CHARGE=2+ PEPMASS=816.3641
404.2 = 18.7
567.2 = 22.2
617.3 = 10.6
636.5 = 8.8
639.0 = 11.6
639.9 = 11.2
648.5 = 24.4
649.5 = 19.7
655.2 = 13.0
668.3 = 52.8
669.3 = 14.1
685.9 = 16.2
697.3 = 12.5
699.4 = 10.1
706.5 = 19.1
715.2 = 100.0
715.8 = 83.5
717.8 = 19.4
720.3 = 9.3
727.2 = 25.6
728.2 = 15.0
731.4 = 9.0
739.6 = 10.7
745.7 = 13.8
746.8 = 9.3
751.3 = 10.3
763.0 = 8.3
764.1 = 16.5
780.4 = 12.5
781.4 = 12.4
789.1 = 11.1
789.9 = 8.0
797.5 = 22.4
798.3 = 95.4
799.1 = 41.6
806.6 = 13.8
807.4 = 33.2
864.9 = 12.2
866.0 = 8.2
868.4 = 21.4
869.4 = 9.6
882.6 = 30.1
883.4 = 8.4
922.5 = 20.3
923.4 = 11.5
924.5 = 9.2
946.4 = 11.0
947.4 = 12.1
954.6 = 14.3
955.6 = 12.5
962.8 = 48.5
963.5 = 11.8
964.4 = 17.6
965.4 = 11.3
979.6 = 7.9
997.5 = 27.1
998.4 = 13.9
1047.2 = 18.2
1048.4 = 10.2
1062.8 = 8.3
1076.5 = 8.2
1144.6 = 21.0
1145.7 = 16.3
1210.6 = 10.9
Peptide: DSPSTFESITYGDGR
Estimated probability: 99%
Other contenders: none
Mods: none
Molecular formula: C69H102N18O28
Calculated monoisotopic mass: 1630.7111 Da
Error: +1.6 ppm
Explained intensity: 34%
Bonds covered: 8 of 14
Residues whose order the peaks leave open: D1-S2, P3-T5, G12-R15
Identified fragments:
- y4, 404.2
- y5, 567.2
- y6, 668.3
- y7, 781.4
- y8, 868.4
- y9, 997.5
- y10, 1144.6
- y13^2+, 715.2
- b9, 964.4
- y9-H2O, 979.6
- b6-H2O, 617.3
- b9-H2O, 946.4
- b11-H2O, 1210.6
- precursor-H2O^2+, 807.4
- y6 isotope, 669.3
- y8 isotope, 869.4
- b9 isotope, 965.4
- y9 isotope, 998.4
- y10 isotope, 1145.7

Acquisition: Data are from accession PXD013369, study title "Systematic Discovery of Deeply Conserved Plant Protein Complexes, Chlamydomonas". The sample analysed here came from Chlamydomonas reinhardtii. Proteolysis: trypsin. Fragment m/z values are accurate only to about 0.5.